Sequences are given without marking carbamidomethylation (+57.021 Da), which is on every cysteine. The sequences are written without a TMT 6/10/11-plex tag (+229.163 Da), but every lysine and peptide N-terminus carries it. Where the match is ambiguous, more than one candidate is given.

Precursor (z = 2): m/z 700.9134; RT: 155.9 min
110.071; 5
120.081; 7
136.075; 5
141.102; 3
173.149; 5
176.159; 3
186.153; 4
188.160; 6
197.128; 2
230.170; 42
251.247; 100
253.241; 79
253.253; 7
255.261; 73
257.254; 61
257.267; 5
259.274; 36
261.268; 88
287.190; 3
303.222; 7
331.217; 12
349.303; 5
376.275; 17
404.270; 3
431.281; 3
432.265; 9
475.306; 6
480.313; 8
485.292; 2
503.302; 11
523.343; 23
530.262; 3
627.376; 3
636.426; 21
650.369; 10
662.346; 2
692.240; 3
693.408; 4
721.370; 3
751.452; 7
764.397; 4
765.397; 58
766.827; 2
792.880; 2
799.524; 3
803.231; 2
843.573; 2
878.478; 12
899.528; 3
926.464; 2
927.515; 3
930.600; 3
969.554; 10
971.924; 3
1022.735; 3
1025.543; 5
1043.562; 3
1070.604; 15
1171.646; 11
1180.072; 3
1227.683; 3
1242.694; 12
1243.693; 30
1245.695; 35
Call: TTAFDIFK 0.99
Elemental formula: C61[13C]8H107N11[15N]2O17
Theoretical neutral mass: 1399.8117 Da
Precursor error: +0.4 ppm
Bond coverage: 7 of 7
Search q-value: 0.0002
Annotated peaks:
| m/z | ion |
|---|---|
| 120.08 | Imm-F |
| 230.17 | cleaved tag |
| 303.22 | a1 |
| 331.22 | b1 |
| 376.28 | y1 |
| 404.27 | a2 |
| 432.27 | b2 |
| 475.31 | a3 |
| 503.30 | b3 |
| 523.34 | y2 |
| 636.43 | y3 |
| 650.37 | b4 |
| 751.45 | y4 |
| 765.40 | b5 |
| 878.48 | b6 |
| 969.55 | y6 |
| 1025.54 | b7 |
| 1070.60 | y7 |

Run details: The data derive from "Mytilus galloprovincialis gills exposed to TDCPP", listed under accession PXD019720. Organism of origin: Mytilus galloprovincialis. Experimental condition: run type: fraction series; material: gills; mixed conditions: control, solvent control (acetone) and TDCPP 10 µg/L at 7 and 28 days; extract: high pH reversed-phase peptide fraction; fraction: fraction 7. Digestion of the proteins employed trypsin. The instrument used was LTQ Orbitrap Elite.